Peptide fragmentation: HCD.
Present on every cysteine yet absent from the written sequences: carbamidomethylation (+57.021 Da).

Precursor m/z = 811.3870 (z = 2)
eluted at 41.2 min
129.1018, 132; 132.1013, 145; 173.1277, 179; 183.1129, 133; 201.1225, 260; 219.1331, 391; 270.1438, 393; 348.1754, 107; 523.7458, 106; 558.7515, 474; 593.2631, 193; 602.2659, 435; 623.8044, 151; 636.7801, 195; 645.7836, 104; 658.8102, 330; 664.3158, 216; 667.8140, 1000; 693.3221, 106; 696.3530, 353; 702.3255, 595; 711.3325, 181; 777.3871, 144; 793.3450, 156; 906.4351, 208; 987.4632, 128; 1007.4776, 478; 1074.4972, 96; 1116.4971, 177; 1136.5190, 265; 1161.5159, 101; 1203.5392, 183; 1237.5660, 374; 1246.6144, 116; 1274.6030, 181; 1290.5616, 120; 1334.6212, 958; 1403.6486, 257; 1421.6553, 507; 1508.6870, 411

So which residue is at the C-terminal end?
The residue is leucine or isoleucine (L/I).

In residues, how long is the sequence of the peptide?
Number of residues: 14.

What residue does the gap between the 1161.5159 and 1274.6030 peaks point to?
Between the peaks lies a gap of 113.0871, matching leucine or isoleucine (L/I), for which the residue mass is 113.0841.

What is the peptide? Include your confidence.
{"ISSPTETERCIESL": "99%"}

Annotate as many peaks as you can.
667.81 → y(11)²⁺
1334.62 → y(11)
702.33 → b(12)²⁺
1421.66 → y(12)
1007.48 → y(8)
1508.69 → y(13)
270.14 → b(3)-H2O
219.13 → y(2)
1237.57 → y(10)
658.81 → y(11)-H2O²⁺
1136.52 → y(9)
201.12 → b(2)
1403.65 → b(12)
906.44 → y(7)
1274.60 → b(11)
711.33 → y(12)²⁺
173.13 → a(2)
132.10 → y(1)
777.39 → y(6)
183.11 → b(2)-H2O
348.18 → y(3)
693.32 → b(12)-H2O²⁺
1161.52 → b(10)

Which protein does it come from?
Protein S100-A11 (S100A11, P31949), residues 4 to 17.

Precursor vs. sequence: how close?
The theoretical value, m/z 811.3905, yields a relative error of -4.3 ppm.